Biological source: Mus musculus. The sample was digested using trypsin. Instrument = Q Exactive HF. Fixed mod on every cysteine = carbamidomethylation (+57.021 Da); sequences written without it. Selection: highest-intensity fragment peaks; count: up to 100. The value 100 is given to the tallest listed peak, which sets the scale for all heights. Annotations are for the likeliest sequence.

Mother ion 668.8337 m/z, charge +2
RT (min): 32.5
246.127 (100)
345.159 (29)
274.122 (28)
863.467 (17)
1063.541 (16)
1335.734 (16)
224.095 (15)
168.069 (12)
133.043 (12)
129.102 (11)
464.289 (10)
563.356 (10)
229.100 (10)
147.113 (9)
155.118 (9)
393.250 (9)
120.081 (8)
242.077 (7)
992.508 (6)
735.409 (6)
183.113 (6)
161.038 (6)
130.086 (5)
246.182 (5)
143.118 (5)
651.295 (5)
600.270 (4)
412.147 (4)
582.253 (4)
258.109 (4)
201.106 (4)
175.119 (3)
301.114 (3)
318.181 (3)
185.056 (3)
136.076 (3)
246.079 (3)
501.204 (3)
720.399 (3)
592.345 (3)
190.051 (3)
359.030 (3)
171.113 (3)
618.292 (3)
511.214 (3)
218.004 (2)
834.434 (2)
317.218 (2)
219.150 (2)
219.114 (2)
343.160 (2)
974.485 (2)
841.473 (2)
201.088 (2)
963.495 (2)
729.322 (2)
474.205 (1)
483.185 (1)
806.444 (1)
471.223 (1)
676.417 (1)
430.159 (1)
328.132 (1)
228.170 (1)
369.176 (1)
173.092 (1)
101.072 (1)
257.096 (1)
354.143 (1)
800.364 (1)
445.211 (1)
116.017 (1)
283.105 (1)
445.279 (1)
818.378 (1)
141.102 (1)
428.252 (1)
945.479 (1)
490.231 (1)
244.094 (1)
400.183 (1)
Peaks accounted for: a(2) = 246.127; b(3) = 345.159; b(2) = 274.122; y(9) = 863.467; y(11) = 1063.541; a(1) = 133.043; y(1)-H2O = 129.102; y(4) = 464.289; y(5) = 563.356; y(1) = 147.113; y(3) = 393.250; imm. F = 120.081; y(10) = 992.508; y(7) = 735.409; y(1)-NH3 = 130.086; y(2) = 246.182; internal VA-CO = 143.118; internal AEG = 258.109; internal GAGD = 301.114; internal VAF = 318.181; internal VA = 171.113; internal AF = 219.114; internal AGDV = 343.160; y(10)-H2O = 974.485; internal AE = 201.088; b(4) = 474.205; y(8) = 806.444; y(2)-H2O = 228.170; internal AE-CO = 173.092; internal AGD = 244.094
First choice: CLAEGAGDVAFVK, probability 99%
Modified residues: only the fixed ones; Chemical formula: C58H93N15O19S; Source protein: Melanotransferrin (Meltf, Q9R0R1); Protein positions: 216-228; Stretches of unproven order: C1-L2, G7-D8